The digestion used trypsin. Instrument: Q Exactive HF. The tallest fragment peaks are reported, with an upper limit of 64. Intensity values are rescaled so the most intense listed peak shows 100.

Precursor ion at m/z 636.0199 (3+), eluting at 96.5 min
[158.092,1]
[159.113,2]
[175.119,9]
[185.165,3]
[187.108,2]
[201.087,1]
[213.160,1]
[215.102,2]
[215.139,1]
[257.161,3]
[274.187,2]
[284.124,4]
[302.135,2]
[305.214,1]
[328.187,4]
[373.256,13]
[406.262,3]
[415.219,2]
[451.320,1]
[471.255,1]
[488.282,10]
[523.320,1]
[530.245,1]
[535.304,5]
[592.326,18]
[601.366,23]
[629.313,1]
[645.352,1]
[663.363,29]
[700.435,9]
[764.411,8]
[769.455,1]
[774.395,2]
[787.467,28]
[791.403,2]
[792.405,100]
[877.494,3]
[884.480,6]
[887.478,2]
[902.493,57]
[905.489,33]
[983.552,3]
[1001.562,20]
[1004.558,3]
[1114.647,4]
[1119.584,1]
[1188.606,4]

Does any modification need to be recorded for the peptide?
Yes, it is modified: a TMTpro tag on the N-terminus.

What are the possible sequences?
[+304.2071]-TEGAELVDSVLDVVR
Confidence in the match: very high

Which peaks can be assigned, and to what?
792.405  b5
902.493  y8
905.489  b6
663.363  b4
787.467  y7
601.366  y5
1001.562  y9
592.326  b3
373.256  y3
488.282  y4
700.435  y6
175.119  y1
764.411  a5
884.480  y8-18
535.304  b2
284.124  int. VDS-18
1114.647  y10
328.187  int. LVD
1188.606  b9-18
877.494  a6
406.262  b1
185.165  int. LV-28
1004.558  b7
983.552  y9-18
257.161  y2-17
274.187  y2
215.102  int. VD
302.135  int. VDS
774.395  b5-18
887.478  b6-18
187.108  int. SV
415.219  int. LVDS
159.113  int. SV-28
645.352  b4-18
201.087  int. AE
213.160  int. LV
471.255  y4-17
1119.584  b8
769.455  y7-18
305.214  intact tag
158.092  y1-17

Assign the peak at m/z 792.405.
Ion b5 is the peak at m/z 792.405: the first 5 residues (TEGAE), charge 1+.